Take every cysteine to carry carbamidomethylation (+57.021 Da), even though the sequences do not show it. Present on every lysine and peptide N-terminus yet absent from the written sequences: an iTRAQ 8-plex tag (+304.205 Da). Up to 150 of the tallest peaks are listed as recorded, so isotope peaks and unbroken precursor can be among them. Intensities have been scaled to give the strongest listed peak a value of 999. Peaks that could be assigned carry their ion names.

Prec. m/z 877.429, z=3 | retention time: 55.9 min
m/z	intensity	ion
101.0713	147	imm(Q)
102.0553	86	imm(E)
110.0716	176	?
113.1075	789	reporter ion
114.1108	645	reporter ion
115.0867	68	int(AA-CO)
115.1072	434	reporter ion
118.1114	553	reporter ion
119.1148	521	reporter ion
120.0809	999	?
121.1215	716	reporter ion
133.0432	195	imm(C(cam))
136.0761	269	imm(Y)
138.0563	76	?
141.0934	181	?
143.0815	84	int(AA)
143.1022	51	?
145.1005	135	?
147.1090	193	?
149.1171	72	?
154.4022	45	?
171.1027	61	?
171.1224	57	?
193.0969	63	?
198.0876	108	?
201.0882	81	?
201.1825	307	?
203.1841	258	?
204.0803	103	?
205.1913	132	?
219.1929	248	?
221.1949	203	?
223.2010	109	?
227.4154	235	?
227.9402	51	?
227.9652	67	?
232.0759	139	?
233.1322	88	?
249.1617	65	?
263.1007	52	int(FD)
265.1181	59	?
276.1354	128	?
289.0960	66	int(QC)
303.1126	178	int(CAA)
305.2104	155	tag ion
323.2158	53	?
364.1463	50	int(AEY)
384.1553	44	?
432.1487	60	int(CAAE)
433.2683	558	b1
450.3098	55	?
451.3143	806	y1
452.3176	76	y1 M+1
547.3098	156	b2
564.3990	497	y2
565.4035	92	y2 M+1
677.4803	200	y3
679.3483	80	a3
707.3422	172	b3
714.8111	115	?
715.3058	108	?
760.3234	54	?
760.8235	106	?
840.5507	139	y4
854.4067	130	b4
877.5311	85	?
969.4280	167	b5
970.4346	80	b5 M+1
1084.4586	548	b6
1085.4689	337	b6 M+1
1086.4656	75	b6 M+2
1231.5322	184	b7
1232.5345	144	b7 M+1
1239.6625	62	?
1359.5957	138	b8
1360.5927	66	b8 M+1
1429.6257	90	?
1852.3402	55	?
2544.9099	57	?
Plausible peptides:
  QNCFDDFQCAAEYLIK (0.99)
Modifications: only the fixed ones; Elemental formula: C102[13C]14H176N28[15N]2O35S2; Monoisotopic mass: 2629.2766 Da; Cleavages seen: 12 of 15; Neutral mass: 2629.265 Da; Order not shown by the fragments: C9-E12

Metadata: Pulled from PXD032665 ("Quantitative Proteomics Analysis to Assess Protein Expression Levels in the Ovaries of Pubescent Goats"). In terms of species, the sample is from Capra hircus. Sample conditions: strain: Anhui white goat; material: ovary; itraq mix: prepubertal and pubertal ovaries. The proteins underwent trypsin digestion. Run on Q Exactive HF.